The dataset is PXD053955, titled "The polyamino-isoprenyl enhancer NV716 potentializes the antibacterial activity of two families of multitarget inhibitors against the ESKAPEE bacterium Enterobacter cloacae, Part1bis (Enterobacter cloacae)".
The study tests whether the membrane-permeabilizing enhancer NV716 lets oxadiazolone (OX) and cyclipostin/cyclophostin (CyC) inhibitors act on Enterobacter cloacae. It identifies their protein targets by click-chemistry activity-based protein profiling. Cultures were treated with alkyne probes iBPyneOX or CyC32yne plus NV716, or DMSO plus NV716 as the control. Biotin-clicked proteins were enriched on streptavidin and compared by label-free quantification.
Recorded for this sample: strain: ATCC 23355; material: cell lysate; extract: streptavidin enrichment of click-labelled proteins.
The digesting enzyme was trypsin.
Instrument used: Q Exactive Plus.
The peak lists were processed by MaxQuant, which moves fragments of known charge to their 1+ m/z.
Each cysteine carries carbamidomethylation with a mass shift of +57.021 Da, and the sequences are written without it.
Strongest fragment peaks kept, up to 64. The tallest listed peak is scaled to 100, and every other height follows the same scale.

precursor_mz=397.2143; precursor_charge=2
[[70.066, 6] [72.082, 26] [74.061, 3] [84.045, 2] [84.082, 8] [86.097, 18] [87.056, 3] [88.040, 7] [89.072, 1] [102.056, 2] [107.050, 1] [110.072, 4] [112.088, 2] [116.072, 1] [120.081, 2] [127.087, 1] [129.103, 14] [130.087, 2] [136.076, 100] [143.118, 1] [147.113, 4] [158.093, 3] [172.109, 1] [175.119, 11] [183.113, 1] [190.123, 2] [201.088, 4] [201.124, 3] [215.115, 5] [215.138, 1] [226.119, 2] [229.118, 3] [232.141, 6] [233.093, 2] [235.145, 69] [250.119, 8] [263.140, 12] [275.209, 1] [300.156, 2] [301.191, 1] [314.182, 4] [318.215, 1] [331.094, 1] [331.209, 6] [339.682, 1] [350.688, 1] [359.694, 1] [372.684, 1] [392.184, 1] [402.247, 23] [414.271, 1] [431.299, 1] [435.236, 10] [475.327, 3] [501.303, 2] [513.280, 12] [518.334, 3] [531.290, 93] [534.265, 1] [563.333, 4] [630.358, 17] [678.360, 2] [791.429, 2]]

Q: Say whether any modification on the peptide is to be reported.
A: None to report.

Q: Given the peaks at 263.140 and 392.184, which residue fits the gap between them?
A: Gap of 129.044 observed, consistent with residue mass 129.043 for glutamate (E).

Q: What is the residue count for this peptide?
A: Residue count: 7.

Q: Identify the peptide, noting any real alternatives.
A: YVEAVGR (99%)

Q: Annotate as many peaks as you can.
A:
m/z 136.076: Y immonium
m/z 531.290: y5
m/z 235.145: a2
m/z 72.082: V immonium
m/z 402.247: y4
m/z 630.358: y6
m/z 513.280: y5-H2O
m/z 263.140: b2
m/z 175.119: y1
m/z 232.141: y2
m/z 331.209: y3
m/z 215.115: y2-NH3
m/z 201.088: internal EA
m/z 314.182: y3-NH3
m/z 201.124: internal VE-CO
m/z 158.093: y1-NH3
m/z 229.118: internal VE
m/z 300.156: internal VEA
m/z 102.056: E immonium
m/z 112.088: R-NH3 immonium
m/z 84.045: E-H2O immonium
m/z 392.184: b3

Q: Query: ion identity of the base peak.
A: m/z 136.076 is due to Y immonium, that is, the immonium ion of tyrosine.

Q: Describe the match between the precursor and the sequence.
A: Expected m/z 397.2138; deviation +1.3 ppm.